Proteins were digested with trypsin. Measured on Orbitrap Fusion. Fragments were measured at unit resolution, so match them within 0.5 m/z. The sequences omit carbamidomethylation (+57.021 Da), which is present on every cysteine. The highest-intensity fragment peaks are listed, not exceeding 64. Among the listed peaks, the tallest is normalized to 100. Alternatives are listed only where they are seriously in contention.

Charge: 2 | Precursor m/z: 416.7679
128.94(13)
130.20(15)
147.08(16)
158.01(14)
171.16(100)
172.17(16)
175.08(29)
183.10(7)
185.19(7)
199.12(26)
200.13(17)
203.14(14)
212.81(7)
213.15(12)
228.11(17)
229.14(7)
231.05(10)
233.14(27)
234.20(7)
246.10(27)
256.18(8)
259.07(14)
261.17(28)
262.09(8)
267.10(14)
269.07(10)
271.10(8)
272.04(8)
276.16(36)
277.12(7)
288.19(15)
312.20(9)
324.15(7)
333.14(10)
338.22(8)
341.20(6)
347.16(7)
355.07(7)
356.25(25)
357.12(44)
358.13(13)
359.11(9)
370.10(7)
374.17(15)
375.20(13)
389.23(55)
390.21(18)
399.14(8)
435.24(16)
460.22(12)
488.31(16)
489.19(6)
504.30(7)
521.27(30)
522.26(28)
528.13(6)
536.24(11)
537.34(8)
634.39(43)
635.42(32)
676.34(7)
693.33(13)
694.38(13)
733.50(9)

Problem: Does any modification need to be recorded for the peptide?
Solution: No, there is none to report.

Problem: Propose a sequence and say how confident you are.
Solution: VVLFQVK
Confidence: firm

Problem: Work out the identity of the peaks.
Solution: y1 +K 147.08 | y2 +V 246.10 | y3 +Q 374.17 | y4 +F 521.27 | y4(2+) 261.17 | y5 +L 634.39 | y6 +V 733.50 | b2 +VV 199.12 | b3 +L 312.20 | y2-18 228.11 | y4-17 504.30 | a2 171.16

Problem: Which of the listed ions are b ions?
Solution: b2 and b3.

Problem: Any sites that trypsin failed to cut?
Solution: It has none.

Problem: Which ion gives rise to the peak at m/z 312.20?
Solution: The peak at m/z 312.20 comes from b3, that is, the first 3 residues (VVL), charge 1+.

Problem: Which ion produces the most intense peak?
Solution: m/z: 171.16 | Ion: a2 | Description: the first 2 residues (VV), charge 1+, minus CO